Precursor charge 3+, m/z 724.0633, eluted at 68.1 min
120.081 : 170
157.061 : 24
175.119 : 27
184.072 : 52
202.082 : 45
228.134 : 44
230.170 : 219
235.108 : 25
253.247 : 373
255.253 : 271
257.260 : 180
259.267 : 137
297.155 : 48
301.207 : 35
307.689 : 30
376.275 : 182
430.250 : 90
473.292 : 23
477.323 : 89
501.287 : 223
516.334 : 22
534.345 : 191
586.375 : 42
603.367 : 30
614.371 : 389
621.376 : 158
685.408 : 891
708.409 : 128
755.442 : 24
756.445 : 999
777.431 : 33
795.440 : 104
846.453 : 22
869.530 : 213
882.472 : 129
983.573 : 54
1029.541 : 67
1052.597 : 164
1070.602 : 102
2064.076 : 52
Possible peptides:
1. (+229.16)-AEALAALNSAFSSSSGTK(+229.16), probability 0.99
PTMs: a TMT 6/10/11-plex tag on the N-terminus and a TMT 6/10/11-plex tag on K18; Molecular formula: C88[13C]8H158N22[15N]2O32; Matched intensity: 81%; Backbone bonds with an ion: 17 of 17; Organism: Pisum sativum; Observed mass: 2169.168 Da; Order not shown by the fragments: none
Fragment ions:
b6 756.45
b5 685.41
b4 614.37
b3 501.29
tag ion 230.17
b7 869.53
y3 534.35
y1 376.28
immonium F 120.08
b9-H2O 1052.60
y4 621.38
y7 882.47
y5 708.41
y6 795.44
b9 1070.60
b2 430.25
y2 477.32
y8 1029.54
b8 983.57
internal NS-H2O 184.07
internal NS 202.08
internal LN 228.13
a4 586.38
b1 301.21
y6-H2O 777.43
y4-H2O 603.37
internal FS 235.11
a3 473.29
y3-H2O 516.33

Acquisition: Material from Lathyrus oleraceus subsp. oleraceus was analysed. Sample conditions: material: seed protein isolate. Enzyme: trypsin. Instrument used: Q Exactive.